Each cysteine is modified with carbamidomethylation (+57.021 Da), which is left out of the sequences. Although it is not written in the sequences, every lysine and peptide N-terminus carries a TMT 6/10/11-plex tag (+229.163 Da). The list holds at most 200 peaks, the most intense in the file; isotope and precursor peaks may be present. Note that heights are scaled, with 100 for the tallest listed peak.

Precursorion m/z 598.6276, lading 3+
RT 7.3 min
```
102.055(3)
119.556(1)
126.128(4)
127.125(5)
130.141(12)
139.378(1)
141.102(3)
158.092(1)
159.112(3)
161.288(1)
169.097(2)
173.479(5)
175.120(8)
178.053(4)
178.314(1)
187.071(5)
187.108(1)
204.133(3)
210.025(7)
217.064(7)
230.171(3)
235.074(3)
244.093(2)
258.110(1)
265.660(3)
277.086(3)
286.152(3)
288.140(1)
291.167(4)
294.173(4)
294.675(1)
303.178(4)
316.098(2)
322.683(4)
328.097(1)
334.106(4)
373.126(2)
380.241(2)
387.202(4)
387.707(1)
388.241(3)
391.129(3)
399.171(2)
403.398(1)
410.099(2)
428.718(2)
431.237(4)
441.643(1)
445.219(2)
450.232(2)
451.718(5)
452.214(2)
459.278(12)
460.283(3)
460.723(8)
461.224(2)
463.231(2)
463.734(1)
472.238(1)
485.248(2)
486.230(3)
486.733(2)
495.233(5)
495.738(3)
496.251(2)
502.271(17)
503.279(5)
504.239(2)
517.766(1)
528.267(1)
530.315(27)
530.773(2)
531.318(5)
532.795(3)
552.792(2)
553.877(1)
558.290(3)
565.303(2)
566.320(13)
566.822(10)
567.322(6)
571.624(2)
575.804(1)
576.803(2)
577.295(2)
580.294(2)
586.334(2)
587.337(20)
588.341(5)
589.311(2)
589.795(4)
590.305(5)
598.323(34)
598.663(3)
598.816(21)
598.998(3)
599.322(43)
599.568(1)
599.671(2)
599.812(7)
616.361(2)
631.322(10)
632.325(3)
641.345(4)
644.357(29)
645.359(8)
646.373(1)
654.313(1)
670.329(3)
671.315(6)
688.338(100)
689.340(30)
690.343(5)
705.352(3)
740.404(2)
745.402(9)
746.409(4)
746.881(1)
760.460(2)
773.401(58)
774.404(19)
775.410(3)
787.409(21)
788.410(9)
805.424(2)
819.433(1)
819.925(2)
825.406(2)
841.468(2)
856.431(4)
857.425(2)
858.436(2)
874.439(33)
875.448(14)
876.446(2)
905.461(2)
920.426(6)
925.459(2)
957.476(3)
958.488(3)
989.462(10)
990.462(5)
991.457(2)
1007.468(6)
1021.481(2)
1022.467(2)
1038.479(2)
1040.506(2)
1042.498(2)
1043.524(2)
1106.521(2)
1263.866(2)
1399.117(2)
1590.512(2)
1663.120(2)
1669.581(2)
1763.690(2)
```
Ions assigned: 175.12 y(1), 303.18 y(2), 431.24 y(3), 502.27 y(4), 631.32 y(5), 688.34 y(6), 787.41 y(7), 874.44 y(8), 1021.48 y(9), 388.24 b(2), 459.28 b(3), 530.32 b(4), 587.34 b(5), 644.36 b(6), 773.40 b(7), 920.43 b(8), 1007.47 b(9), 158.09 y(1)-NH3, 286.15 y(2)-NH3, 485.25 y(4)-NH3, 670.33 y(6)-H2O, 671.32 y(6)-NH3, 856.43 y(8)-H2O, 428.72 y(8)-H2O^2, 957.48 y(9)-CH4SO, 989.46 b(9)-H2O, 616.36 a(6), 745.40 a(7), 577.30 prec-CH4SO^3, 159.11 internal SV-CO, 169.10 internal SV-H2O, 187.07 internal GE, 187.11 internal SV, 217.06 internal M[+15.9949]S-H2O, 235.07 internal M[+15.9949]S, 244.09 internal GGE, 258.11 internal GEA, 277.09 internal EM[+15.9949], 316.10 internal GEM[+15.9949]-H2O, 334.11 internal GEM[+15.9949], 391.13 internal GGEM[+15.9949], 102.06 imm. E, 230.17 tag ion, 126.13 tag reporter, 127.13 tag reporter, 130.14 tag reporter, 460.28 b(3) iso1, 531.32 b(4) iso1, 588.34 b(5) iso1, 632.33 y(5) iso1, 645.36 b(6) iso1, 689.34 y(6) iso1, 690.34 y(6) iso2, 746.41 a(7) iso1, 774.40 b(7) iso1, 775.41 b(7) iso2, 788.41 y(7) iso1, 875.45 y(8) iso1, 876.45 y(8) iso2, 958.49 y(9)-CH4SO iso1, 990.46 b(9)-H2O iso1, 991.46 b(9)-H2O iso2
Peptide: SAAAGGEM[+15.9949]SVGEAQQR 0.99
Chemical formula: C68[13C]4H121N22[15N]O28S
Calculated mass: 1792.8577 Da
Cleavages seen: 14 of 15
From protein: Uncharacterized protein (CHLRE_03g172950v5, A0A2K3DX78)
Position in protein: 18-33
Order not fixed by the main ion series: S1-A2

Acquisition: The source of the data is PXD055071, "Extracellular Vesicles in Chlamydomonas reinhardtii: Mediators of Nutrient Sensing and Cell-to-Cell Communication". The sample was prepared from Chlamydomonas reinhardtii. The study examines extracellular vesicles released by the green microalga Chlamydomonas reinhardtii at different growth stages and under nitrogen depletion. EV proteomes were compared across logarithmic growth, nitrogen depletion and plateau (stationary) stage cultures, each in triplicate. Conditions of this sample: material: extracellular vesicles from culture medium. Proteins were proteolysed with trypsin. Run on Orbitrap Fusion, fragmented with HCD.